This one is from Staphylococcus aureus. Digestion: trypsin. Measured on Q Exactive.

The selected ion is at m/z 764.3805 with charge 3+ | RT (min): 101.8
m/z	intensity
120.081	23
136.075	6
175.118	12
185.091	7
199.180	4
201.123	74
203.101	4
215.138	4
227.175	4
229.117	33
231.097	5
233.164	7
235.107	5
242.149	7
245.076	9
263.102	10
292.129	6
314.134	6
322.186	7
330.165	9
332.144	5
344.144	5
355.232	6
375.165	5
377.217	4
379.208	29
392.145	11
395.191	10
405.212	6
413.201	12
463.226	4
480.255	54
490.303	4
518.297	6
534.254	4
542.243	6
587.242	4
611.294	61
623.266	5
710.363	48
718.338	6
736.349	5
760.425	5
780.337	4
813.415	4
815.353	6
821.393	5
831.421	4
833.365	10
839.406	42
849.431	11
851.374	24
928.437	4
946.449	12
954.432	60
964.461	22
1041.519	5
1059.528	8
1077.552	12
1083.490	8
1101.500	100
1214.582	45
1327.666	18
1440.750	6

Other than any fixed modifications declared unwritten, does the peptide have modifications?
No modifications to list.

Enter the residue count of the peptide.
20 residues in total.

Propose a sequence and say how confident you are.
{"DITTEYGALLIFDEVMTGFR": "99%"}

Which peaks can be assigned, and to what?
120.08 = imm F; 136.08 = imm Y; 175.12 = y1+; 185.09 = int(TT-H2O); 199.18 = int(LL-CO); 201.12 = a2+; 203.10 = int(TT); 215.14 = int(IT); 227.18 = int(LL); 229.12 = b2+; 231.10 = int(TE); 235.11 = int(FD-CO); 242.15 = int(GAL); 245.08 = int(DE); 263.10 = int(FD); 292.13 = int(YGA); 314.13 = int(TTE-H2O); 322.19 = y2+; 330.17 = b3+; 332.14 = int(TTE); 344.14 = int(DEV); 355.23 = int(GALL); 379.21 = y3+; 392.15 = int(FDE); 405.21 = int(YGAL); 413.20 = b4-H2O+; 463.23 = y4-NH3+; 480.26 = y4+; 542.24 = b5-H2O+; 611.29 = y5+; 710.36 = y6+; 780.34 = b7+; 821.39 = y7-H2O+; 833.37 = b8-H2O+; 839.41 = y7+; 851.37 = b8+; 946.45 = b9-H2O+; 954.43 = y8+; 964.46 = b9+; 1059.53 = b10-H2O+; 1077.55 = b10+; 1083.49 = y9-H2O+; 1101.50 = y9+; 1214.58 = y10+; 1327.67 = y11+; 1440.75 = y12+

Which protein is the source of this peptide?
Glutamate-1-semialdehyde 2,1-aminomutase 1 (hemL1, P0C1P8), residues 227 to 246; the same sequence is also encoded elsewhere (other genes: 2).

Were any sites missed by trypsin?
None present.

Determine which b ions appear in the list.
b2, b3, b7, b8, b9 and b10.